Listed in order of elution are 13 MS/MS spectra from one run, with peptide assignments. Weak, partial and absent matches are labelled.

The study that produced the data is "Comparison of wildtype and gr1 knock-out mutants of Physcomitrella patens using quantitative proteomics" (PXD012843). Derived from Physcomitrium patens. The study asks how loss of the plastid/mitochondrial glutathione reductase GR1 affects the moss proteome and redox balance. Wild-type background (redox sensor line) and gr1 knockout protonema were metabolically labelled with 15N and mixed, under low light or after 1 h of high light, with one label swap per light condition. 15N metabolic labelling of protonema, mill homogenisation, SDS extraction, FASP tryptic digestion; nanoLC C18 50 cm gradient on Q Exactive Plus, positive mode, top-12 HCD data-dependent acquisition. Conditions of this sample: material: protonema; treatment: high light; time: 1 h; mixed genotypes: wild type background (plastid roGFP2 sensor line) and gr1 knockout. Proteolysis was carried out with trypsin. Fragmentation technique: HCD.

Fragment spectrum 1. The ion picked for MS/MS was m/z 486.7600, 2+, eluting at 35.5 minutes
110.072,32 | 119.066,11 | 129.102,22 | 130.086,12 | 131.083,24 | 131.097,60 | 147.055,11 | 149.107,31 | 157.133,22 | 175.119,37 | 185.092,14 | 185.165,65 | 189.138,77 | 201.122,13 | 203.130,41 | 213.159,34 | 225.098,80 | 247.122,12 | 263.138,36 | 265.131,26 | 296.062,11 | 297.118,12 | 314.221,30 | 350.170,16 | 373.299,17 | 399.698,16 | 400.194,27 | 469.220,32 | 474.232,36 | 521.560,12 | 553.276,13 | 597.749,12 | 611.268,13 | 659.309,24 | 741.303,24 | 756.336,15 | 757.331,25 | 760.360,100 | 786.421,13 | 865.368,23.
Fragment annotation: 175.119 y(1) +R; 474.232 y(4) +PSD; 659.309 y(6) +GQ; 760.360 y(7) +T; 213.159 b(2) +IV; 185.165 a(2)
Suggested sequence: IVTGQPSDR - 0.75

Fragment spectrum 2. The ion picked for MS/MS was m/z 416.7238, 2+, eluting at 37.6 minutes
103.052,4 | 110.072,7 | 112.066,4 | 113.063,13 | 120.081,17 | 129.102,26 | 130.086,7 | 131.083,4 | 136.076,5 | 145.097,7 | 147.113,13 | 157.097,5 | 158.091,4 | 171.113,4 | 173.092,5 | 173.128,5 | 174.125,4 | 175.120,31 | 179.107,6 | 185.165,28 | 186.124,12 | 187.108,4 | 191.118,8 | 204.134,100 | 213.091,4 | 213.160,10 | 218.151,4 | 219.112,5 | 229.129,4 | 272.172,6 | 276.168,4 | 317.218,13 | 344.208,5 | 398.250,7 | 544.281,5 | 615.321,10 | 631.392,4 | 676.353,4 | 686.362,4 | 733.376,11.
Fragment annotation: 147.113 y(1) +K; 218.151 y(2) +A; 676.353 y(6); 733.376 y(7) +G; 157.097 b(2) +VG; 130.086 y(1)-17; 129.102 a(2)
Suggested sequence: VGDTIEAK - 0.80

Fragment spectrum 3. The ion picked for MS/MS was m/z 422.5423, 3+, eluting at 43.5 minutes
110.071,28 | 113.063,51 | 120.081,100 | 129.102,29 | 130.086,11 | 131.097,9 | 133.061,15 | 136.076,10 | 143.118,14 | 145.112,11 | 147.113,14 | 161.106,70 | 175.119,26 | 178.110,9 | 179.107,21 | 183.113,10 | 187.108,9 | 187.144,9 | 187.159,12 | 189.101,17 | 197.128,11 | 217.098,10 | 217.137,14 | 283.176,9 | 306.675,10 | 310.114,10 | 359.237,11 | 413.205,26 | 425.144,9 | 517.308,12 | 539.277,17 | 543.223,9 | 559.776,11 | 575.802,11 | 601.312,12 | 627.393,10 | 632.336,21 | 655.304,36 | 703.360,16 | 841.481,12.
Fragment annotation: 175.119 y(1) +R; 359.237 y(3) +AI; 517.308 y(5) +SA; 632.336 y(6) +D; 559.776 y(10)^2+; 120.081 immonium F
Suggested sequence: FDNEKDSAAIR - 0.85

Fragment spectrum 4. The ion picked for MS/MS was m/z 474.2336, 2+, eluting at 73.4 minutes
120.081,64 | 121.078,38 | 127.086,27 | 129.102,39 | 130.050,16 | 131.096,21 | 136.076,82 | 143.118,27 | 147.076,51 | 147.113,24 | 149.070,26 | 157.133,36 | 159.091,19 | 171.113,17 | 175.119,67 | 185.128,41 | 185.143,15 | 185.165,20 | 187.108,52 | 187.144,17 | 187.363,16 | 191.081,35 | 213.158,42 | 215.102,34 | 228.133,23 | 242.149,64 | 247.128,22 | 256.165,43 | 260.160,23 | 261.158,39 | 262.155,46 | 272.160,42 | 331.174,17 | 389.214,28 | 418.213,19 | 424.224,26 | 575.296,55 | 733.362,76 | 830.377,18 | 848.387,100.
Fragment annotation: 175.119 y(1) +R; 389.214 y(3) +VD; 575.296 y(4) +W; 733.362 y(6) +GT; 848.387 y(7) +D; 215.102 b(2) +VD; 830.377 y(7)-18; 187.108 a(2); 159.091 immonium W
Suggested sequence: VDGTWVDR - 0.85

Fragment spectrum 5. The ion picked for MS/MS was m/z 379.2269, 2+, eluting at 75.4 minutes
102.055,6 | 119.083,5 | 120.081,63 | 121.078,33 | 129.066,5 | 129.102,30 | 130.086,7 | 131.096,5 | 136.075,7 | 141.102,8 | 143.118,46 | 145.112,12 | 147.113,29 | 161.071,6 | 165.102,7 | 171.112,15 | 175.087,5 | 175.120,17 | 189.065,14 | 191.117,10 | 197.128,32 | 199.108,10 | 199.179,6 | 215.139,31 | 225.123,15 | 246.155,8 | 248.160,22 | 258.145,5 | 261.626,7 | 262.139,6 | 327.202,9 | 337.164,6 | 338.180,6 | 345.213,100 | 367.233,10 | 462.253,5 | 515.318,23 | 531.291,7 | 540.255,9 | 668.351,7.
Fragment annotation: no ion series assigned
Suggested sequence: unidentified

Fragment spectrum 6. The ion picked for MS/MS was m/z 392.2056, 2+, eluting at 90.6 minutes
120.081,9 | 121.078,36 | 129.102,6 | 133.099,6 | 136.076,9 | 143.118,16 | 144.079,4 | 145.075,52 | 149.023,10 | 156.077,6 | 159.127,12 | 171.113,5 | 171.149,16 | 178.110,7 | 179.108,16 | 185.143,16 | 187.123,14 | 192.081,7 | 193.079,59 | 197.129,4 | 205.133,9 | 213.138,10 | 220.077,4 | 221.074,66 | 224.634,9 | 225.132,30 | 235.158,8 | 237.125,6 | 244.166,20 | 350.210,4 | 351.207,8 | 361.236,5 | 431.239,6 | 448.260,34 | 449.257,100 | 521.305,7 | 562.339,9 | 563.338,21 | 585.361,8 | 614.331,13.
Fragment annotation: no ion series assigned
Suggested sequence: not identified

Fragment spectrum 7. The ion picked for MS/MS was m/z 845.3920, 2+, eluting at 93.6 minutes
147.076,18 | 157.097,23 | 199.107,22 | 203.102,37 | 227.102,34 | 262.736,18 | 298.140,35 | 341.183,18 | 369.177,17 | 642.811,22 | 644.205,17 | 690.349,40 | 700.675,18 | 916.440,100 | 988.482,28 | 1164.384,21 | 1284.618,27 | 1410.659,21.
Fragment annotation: no ion series assigned
Suggested sequence: no peptide assigned

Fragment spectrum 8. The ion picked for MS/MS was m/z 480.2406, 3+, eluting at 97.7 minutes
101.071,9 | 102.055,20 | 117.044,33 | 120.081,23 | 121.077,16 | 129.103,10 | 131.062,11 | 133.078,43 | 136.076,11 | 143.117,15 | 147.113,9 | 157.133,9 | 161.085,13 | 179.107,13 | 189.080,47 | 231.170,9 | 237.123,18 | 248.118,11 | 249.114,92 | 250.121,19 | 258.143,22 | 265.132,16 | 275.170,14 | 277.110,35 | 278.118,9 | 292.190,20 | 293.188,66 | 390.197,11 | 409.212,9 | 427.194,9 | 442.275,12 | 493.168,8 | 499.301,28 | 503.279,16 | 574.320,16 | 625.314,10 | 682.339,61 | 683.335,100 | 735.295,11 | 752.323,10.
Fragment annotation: 147.113 y(1) +K; 275.170 y(2) +Q; 390.197 y(3) +D; 503.279 y(4) +L; 574.320 y(5) +A; 752.323 b(6); 129.103 y(1)-18; 258.143 y(2)-17; 493.168 b(4)-17; 735.295 b(6)-17; 101.071 a(1); 102.055 immonium E
Suggested sequence: QDHELELALDQK - 0.90

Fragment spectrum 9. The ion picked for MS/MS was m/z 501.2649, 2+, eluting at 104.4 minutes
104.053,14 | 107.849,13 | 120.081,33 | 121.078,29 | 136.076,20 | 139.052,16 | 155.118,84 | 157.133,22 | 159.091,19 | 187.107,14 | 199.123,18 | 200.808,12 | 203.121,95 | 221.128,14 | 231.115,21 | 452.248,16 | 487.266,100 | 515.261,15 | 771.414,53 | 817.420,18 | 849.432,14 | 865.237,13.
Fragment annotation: 487.266 y(4); 771.414 y(7) +ANV; 231.115 b(2) +VM; 515.261 b(5) +ANV; 203.121 a(2); 104.053 immonium M; 159.091 immonium W
Suggested sequence: VMANVPGWK - 0.35

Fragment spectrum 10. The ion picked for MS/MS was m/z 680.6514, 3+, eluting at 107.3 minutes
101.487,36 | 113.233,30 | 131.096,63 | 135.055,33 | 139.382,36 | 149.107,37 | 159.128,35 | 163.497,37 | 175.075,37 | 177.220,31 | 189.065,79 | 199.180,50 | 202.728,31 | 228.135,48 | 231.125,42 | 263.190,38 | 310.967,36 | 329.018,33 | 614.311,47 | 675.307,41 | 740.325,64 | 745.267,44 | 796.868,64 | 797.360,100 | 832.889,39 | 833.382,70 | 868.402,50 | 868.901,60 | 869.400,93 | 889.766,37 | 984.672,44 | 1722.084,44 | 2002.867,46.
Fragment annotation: no ion series assigned
Suggested sequence: none found

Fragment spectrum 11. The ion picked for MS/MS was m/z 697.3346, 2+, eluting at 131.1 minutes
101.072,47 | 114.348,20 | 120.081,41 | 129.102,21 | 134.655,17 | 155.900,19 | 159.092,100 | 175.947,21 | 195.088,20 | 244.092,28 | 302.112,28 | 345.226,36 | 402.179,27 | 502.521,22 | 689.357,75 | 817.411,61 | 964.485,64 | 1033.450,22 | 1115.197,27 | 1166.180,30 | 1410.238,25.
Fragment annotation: 345.226 y(3) +AVR; 689.357 y(7); 817.411 y(8) +Q; 964.485 y(9) +F; 244.092 b(3) +GAD; 101.072 a(2); 302.112 DW internal; 120.081 immonium F; 159.092 immonium W
Suggested sequence: GADWFQGTADAVR - 0.90

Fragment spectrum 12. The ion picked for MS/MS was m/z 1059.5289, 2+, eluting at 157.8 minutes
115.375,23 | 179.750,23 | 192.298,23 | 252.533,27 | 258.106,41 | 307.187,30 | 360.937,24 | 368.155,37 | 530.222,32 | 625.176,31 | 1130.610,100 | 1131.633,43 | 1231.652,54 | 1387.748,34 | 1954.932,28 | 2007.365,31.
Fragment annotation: 1130.610 y(10); 1231.652 y(11) +T; 1387.748 y(13) +GV; 258.106 b(2) +EQ; 368.155 b(3)-18
Suggested sequence: EQQESEGVTPGEDVFVVLR - 0.60

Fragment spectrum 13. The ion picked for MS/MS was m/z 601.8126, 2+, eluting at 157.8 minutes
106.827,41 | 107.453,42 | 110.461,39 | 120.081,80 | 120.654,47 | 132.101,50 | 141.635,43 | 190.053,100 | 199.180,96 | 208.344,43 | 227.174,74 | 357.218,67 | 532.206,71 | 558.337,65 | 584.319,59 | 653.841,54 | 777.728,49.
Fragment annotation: no ion series assigned
Suggested sequence: no confident match